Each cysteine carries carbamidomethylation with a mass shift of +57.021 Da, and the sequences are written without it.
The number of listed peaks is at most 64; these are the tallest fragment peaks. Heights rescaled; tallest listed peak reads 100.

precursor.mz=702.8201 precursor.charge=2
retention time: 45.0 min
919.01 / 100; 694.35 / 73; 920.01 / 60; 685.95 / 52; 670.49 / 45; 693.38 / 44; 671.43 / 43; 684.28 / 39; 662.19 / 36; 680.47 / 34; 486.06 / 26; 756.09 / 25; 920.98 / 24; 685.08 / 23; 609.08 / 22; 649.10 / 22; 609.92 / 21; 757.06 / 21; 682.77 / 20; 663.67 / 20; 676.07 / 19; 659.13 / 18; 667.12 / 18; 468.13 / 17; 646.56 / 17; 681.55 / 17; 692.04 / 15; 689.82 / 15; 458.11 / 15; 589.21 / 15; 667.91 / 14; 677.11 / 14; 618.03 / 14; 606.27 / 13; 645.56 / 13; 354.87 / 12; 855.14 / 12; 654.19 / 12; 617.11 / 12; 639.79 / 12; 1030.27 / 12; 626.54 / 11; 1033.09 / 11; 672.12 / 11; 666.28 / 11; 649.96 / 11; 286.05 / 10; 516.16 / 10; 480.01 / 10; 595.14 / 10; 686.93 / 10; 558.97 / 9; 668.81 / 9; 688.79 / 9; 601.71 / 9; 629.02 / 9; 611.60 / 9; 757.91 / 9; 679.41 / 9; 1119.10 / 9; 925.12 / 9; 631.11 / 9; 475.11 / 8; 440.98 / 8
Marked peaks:
480.01,y4+
609.08,y5+ +E
756.09,y6+ +F
919.01,y7+ +Y
286.05,b3+ +LGD
486.06,b5+ +SI
649.10,b6+ +Y
468.13,b5-H2O+
631.11,b6-H2O+
458.11,a5+
693.38,prec-H2O++
649.96,b6+ iso1
920.01,y7+ iso1
Putative peptide: LGDSIYFEEM(ox)GK, probability 0.98
Modifications: oxidation on M10
Molecular formula: C62H93N13O22S
Calculated monoisotopic mass: 1403.6279 Da
Matched intensity: 29%
Bonds covered: 5 of 11
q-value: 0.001
Measured neutral mass: 1403.626 Da
Order taken from the database: L1-D3, S4-I5, E9-K12

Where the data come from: The protease here was trypsin. The spectra were recorded with CID fragmentation. Expect fragment mass errors of up to 0.5 m/z.